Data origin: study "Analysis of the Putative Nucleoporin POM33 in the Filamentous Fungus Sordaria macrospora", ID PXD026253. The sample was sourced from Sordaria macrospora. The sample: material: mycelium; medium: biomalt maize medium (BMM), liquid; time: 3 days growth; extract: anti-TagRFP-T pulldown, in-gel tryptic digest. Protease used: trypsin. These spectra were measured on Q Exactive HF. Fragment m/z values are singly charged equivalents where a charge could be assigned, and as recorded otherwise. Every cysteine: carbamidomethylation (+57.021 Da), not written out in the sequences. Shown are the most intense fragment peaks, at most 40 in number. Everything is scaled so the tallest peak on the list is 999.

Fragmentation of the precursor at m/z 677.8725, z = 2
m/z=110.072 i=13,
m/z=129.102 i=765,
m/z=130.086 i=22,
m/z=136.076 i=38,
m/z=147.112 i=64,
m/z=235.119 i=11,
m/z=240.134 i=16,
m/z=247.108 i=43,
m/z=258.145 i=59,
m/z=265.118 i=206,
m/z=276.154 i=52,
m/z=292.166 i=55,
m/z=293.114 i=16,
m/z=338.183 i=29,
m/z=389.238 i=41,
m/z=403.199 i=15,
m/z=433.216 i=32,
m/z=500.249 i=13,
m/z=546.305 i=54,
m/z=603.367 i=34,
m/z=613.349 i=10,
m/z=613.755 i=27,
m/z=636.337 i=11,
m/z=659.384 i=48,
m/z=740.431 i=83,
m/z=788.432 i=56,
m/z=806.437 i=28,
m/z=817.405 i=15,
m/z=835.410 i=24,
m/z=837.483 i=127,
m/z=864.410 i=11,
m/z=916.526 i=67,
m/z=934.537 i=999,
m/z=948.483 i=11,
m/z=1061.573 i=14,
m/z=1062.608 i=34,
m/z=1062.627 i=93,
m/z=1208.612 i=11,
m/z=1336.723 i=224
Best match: EYKPPHTIIEK, probability 0.99
Modifications: none
Theoretical neutral mass: 1353.7293 Da
Mass error: +0.9 ppm
Bond coverage: 9 of 10
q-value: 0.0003
Taxon: Sordaria macrospora
Neutral mass: 1353.730 Da
Residues whose order the peaks leave open: T7-I8
Peak identities: 934.537 (y8); 129.102 (y1-H2O); 265.118 (a2); 837.483 (y7); 1062.627 (y9); 740.431 (y6); 916.526 (y8-H2O); 147.112 (y1); 258.145 (y2-H2O); 292.166 (int. YK); 546.305 (int. PPHTI); 276.154 (y2); 659.384 (int. PPHTII); 389.238 (y3); 136.076 (imm Y); 603.367 (y5); 433.216 (int. PPHT); 835.410 (b7-H2O); 130.086 (y1-NH3); 293.114 (b2); 403.199 (b3-H2O); 1061.573 (b9-H2O); 500.249 (b4-H2O); 110.072 (imm H); 948.483 (b8-H2O); 1208.612 (b10); 235.119 (int. PH); 613.349 (y10²⁺)